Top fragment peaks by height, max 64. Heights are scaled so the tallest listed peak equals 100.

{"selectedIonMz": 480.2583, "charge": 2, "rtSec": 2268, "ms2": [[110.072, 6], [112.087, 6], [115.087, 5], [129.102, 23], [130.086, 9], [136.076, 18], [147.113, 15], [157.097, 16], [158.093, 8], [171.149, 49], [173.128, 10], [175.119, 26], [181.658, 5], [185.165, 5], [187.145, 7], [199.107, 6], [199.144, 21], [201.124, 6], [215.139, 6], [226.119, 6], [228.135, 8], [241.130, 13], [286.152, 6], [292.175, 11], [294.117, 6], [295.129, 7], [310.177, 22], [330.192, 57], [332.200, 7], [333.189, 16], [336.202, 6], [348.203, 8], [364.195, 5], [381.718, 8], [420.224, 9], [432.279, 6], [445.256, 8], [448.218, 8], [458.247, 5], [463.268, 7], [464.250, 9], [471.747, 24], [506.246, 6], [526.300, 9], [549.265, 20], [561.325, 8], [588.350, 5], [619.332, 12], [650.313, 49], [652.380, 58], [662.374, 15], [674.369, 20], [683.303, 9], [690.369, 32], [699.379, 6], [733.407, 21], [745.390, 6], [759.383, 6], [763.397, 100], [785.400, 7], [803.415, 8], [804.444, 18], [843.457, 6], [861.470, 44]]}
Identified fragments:
mz,ion
175.119,y1
674.369,y6
803.415,y7
286.152,b2
785.400,b7
158.093,y1-NH3
471.747,parent-NH3^2
112.087,Imm-R-NH3
Match: REPTLMGR (prob. 90%)
Formula: C39H70N14O12S; Monoisotopic mass: 958.5018 Da; Precursor error: +0.2 ppm; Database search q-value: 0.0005; Source protein: Probable transcriptional regulatory protein (Possibly TetR-family) (Rv0144, P96821); Residues: 157-164; Taxon: Mycobacterium tuberculosis; Precursor neutral mass: 958.502 Da; Residues the ladder does not order: P3-G7

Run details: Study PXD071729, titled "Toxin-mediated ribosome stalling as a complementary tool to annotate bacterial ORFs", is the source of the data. Sample organism: Mycobacterium tuberculosis H37Rv. Digestion of the proteins employed trypsin. The experiment used Orbitrap Eclipse as its mass spectrometer.